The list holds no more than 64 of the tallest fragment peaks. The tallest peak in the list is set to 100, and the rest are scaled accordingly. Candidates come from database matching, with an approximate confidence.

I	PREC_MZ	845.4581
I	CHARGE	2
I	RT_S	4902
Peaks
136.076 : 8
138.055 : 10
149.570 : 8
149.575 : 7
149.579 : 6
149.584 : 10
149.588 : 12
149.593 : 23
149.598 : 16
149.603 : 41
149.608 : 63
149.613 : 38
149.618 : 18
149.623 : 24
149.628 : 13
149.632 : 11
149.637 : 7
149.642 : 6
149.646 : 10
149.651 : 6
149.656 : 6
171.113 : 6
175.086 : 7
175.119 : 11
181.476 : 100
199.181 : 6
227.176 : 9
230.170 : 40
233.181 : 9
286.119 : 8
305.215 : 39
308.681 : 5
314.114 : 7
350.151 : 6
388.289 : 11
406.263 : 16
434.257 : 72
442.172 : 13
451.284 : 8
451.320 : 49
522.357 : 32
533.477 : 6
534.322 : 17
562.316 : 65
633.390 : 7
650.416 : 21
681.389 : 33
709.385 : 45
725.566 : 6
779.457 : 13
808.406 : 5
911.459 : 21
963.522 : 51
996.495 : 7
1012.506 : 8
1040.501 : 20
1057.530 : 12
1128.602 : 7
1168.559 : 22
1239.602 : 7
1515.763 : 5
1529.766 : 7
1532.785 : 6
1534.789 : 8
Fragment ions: 451.320 y1+; 522.357 y2+; 650.416 y3+; 779.457 y4+; 1128.602 y6+; 434.257 b1+; 562.316 b2+; 709.385 b3+; 911.459 b4+; 1040.501 b5+; 1168.559 b6+; 1239.602 b7+; 633.390 y3-NH3+; 963.522 y5-H2O+; 406.263 a1+; 534.322 a2+; 681.389 a3+; 1012.506 a5+; 350.151 internal-FW[Oxidation]; 305.215 cleaved tag
Peptide: [TMTpro]-EQFW[Oxidation]EQAK[TMTpro]
Confidence: 90%
Modified residues: a TMTpro tag on the N-terminus, oxidation on W4 and a TMTpro tag on K8
Theoretical neutral mass: 1688.9019 Da
Explained intensity: 46%
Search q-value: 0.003
Observed mass: 1688.902 Da

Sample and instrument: The study's record names Homo sapiens and Mus musculus. Experimental condition: run type: fraction series; material: hippocampus; tmt channels: wild type and Crbn knockout mice (4 each); fraction: 7. Digestion: trypsin. Note that the data were acquired on Orbitrap Eclipse with HCD fragmentation.